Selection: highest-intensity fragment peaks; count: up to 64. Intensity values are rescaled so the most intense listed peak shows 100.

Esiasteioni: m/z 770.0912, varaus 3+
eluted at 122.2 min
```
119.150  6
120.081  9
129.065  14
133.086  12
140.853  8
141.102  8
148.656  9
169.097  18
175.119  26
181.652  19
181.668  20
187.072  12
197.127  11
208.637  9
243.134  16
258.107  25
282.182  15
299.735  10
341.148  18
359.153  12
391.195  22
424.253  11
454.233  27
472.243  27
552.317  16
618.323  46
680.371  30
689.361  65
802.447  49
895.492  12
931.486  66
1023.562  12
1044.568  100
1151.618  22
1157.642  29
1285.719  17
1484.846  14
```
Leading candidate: AGELTPALAAQQILEIANLTDR
Confidence: 0.95
Also possible: -
Theoretical neutral mass: 2307.2434 Da | Protein match: Probable GTPase Rv1496 (Rv1496, P9WPZ1) | Protein positions: 315-336 | Observed mass: 2307.252 Da | Order not fixed by the main ion series: A1-G2, L4-T5, P6-A10, N18-L19, T20-D21
Fragment ions:
- 175.119: y1
- 391.195: y3
- 618.323: y5
- 689.361: y6
- 802.447: y7
- 931.486: y8
- 1044.568: y9
- 1157.642: y10
- 1285.719: y11
- 129.065: b2
- 258.107: b3
- 472.243: b5
- 895.492: b10
- 1023.562: b11
- 1151.618: b12
- 454.233: b5-H2O
- 141.102: int. PA-CO
- 169.097: int. PA
- 187.072: int. GE
- 243.134: int. EL
- 282.182: int. PAL
- 552.317: int. PALAAQ

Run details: Organism: Mycobacterium tuberculosis H37Rv. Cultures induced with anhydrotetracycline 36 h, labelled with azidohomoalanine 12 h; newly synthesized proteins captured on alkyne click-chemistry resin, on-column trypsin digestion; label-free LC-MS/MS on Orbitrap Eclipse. enzyme=trypsin. Tandem mass spectra were obtained on Orbitrap Eclipse.